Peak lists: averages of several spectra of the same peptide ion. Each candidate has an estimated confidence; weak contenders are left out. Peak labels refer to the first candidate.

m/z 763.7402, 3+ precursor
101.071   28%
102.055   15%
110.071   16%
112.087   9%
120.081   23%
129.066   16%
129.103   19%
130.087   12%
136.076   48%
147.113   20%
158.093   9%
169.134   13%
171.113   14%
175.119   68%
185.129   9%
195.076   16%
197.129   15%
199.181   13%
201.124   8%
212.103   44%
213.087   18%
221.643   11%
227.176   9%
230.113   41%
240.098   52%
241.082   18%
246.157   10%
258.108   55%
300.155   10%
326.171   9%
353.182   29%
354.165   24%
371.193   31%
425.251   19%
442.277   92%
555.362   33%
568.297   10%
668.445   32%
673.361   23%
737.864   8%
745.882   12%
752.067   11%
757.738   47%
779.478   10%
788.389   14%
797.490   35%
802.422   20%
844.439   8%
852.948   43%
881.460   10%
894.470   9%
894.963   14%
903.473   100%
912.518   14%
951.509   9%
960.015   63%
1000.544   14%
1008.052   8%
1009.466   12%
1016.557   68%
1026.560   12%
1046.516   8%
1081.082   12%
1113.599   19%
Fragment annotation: y1 +R at 175.119 | y2 +A at 246.157 | y4 +PV at 442.277 | y4 2+ at 221.643 | y5 +L at 555.362 | y6 +L at 668.445 | y7 +E at 797.490 | y13 2+ at 745.882 | y14 2+ +L at 802.422 | y15 2+ +T at 852.948 | y16 2+ +T at 903.473 | y17 2+ +L at 960.015 | y18 2+ +L at 1016.557 | y19 2+ +E at 1081.082 | b2 +QE at 258.108 | b3 +L at 371.193 | y1-NH3 at 158.093 | y4-NH3 at 425.251 | y7-H2O at 779.478 | y15-NH3 2+ at 844.439 | y16-H2O 2+ at 894.470 | y16-NH3 2+ at 894.963 | y17-NH3 2+ at 951.509 | y18-NH3 2+ at 1008.052 | b2-H2O at 240.098 | b2-NH3 at 241.082 | b3-H2O at 353.182 | b3-NH3 at 354.165 | a1 at 101.071 | a2 at 230.113 | p-H2O 3+ at 757.738 | internal PV-CO at 169.134 | internal VA at 171.113 | internal PV at 197.129 | internal LL-CO at 199.181 | internal LS at 201.124 | internal LL at 227.176 | immonium E at 102.055 | immonium R-NH3 at 112.087
Shortlist:
1. QELLTTLQNLSNDELLPVAR, carrying a sodium ion in place of a proton (+21.982 Da) at an undetermined site, probability 0.99
Protein: Phosphoenolpyruvate carboxylase (ppc, P00864); Residues: 54-73

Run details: This sample is of Escherichia coli origin. How were the ions fragmented? By HCD.